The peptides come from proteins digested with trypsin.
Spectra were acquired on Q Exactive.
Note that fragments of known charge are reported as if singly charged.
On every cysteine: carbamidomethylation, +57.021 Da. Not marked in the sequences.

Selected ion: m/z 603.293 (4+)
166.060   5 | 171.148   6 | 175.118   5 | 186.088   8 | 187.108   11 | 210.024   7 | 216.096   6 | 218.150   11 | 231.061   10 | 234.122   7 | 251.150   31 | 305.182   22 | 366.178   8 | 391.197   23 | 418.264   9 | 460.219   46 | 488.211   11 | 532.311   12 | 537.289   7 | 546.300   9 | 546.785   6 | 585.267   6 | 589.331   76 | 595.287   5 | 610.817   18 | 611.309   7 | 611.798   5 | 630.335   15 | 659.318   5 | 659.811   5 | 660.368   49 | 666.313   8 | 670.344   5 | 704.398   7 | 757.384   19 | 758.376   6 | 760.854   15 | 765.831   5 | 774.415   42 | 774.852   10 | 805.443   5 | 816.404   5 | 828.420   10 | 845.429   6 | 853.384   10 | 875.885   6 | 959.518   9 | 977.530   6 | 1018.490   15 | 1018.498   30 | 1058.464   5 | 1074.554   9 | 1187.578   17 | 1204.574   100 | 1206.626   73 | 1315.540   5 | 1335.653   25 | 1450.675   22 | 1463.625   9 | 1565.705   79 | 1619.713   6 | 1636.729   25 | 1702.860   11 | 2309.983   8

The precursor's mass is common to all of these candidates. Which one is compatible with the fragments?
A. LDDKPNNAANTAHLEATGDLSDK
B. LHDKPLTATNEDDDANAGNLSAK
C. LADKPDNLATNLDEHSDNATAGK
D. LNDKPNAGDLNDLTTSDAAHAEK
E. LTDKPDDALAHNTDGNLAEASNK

LHDKPLTATNEDDDANAGNLSAK, option B. Matched b and y ions by option: 0 for A, 19 for B, 0 for C, 0 for D and 2 for E.

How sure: 99%
Peak annotations: y2 = 218.150, y3 = 305.182, y4 = 418.264, y5 = 532.311, y6 = 589.331, y7 = 660.368, y8 = 774.415, b2 = 251.150, b3 = 366.178, b6 = 704.398, b7 = 805.443, b9 = 977.530, b10^2 = 546.300, b11^2 = 610.817, b12 = 1335.653, b13 = 1450.675, b14 = 1565.705, b15 = 1636.729, b16^2 = 875.885, y8-17 = 757.384, y9-17 = 828.420, y11-17 = 1058.464, b9-18 = 959.518, b10-17 = 1074.554, b10-18^2 = 537.289, b12-18^2 = 659.318, b12-17^2 = 659.811, b14-17^2 = 774.852, b15-17 = 1619.713, int(AN) = 186.088, int(TN) = 216.096, int(DD) = 231.061